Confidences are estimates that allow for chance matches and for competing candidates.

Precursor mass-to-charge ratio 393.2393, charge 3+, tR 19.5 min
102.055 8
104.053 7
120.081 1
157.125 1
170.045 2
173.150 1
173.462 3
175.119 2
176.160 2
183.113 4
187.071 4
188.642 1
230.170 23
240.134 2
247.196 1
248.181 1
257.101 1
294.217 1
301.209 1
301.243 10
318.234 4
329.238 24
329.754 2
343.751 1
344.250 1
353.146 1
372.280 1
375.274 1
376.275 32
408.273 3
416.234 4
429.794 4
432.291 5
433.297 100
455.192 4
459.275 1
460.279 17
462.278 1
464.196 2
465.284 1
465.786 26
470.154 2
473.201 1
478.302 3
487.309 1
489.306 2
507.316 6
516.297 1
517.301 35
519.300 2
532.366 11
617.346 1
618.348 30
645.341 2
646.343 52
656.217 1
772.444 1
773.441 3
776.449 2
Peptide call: [TMT6plex]-VMGEVGK[TMT6plex] (0.99)
Modifications: a TMT 6/10/11-plex tag on the N-terminus and a TMT 6/10/11-plex tag on K7
Chemical formula: C46[13C]8H94N10[15N]2O14S
Monoisotopic mass: 1176.6942 Da
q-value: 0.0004
From protein: ATP-citrate synthase (ACLY, P53396)
Position in protein: 390-396
Organism: Homo sapiens
Residues the ladder does not order: none
Ions assigned:
433.297 y2
646.343 b4
517.301 b3
376.275 y1
618.348 a4
329.238 b1
230.170 intact tag
460.279 b2
532.366 y3
301.243 a1
102.055 immonium E
104.053 immonium M
187.071 internal GE
416.234 y6-H2O 2+
489.306 a3
188.642 y1 2+

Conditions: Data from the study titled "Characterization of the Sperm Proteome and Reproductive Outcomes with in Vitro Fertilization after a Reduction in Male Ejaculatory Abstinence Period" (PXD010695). This one is from Homo sapiens. Sample conditions: material: sperm from semen; clinical group: normal. For digestion, trypsin was used. Fragmentation was carried out by HCD, with Orbitrap Fusion as the instrument.